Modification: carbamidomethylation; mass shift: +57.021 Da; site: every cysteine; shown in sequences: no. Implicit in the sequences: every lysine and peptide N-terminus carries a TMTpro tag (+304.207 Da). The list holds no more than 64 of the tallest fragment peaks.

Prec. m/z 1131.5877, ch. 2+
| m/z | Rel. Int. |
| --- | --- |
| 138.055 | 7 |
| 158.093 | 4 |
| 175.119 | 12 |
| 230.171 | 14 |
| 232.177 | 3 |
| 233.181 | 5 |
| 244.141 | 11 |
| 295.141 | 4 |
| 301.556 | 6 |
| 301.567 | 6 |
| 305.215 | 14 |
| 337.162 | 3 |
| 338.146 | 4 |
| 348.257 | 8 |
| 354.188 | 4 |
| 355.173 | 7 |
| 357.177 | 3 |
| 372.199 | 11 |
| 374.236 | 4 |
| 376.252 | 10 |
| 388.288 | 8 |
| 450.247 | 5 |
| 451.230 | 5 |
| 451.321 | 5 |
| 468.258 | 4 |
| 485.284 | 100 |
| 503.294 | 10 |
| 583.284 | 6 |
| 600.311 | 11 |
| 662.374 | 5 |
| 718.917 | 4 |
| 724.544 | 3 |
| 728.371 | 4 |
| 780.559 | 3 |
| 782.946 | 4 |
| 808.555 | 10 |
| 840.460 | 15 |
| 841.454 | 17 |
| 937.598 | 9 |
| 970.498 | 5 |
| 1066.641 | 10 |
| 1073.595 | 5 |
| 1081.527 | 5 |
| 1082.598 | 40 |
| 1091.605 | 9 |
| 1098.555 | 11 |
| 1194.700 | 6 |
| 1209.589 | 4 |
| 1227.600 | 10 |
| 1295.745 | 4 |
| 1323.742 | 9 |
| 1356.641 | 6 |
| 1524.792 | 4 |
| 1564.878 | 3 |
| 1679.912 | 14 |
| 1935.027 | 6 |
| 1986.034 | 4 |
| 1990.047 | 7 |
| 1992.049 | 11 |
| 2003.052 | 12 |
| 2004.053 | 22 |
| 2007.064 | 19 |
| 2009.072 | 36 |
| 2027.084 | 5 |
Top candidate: AKEEQELQDIQS[Phospho]R (99%)
Explained intensity: 59%; Observed mass: 2261.161 Da; Residues whose order the peaks leave open: I10-S12
Matched peaks: y1-NH3 = 158.093 | y1 = 175.119 | y2-H3PO4 = 244.141 | cleaved tag = 305.215 | a1 = 348.257 | int(LQD) = 357.177 | y3-H3PO4 = 372.199 | b1 = 376.252 | y4-H3PO4 = 485.284 | y5-H3PO4 = 600.311 | b6^2+ = 662.374 | b7^2+ = 718.917 | y6-H3PO4 = 728.371 | a2 = 780.559 | b8^2+ = 782.946 | b2 = 808.555 | b9^2+ = 840.460 | y7-H3PO4 = 841.454 | b3 = 937.598 | y8-H3PO4 = 970.498 | b4 = 1066.641 | prec-H3PO4^2+ = 1082.598 | y9-H3PO4 = 1098.555 | b5 = 1194.700 | y10-H3PO4 = 1227.600 | a6 = 1295.745 | b6 = 1323.742 | y11-H3PO4 = 1356.641 | b8 = 1564.878 | b9 = 1679.912

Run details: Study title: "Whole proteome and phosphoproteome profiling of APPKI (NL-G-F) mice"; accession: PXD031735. The sample analysed here came from Mus musculus. Sample conditions: material: brain. Cleaved with trypsin. Fragment spectra were generated by HCD and measured on Q Exactive HF.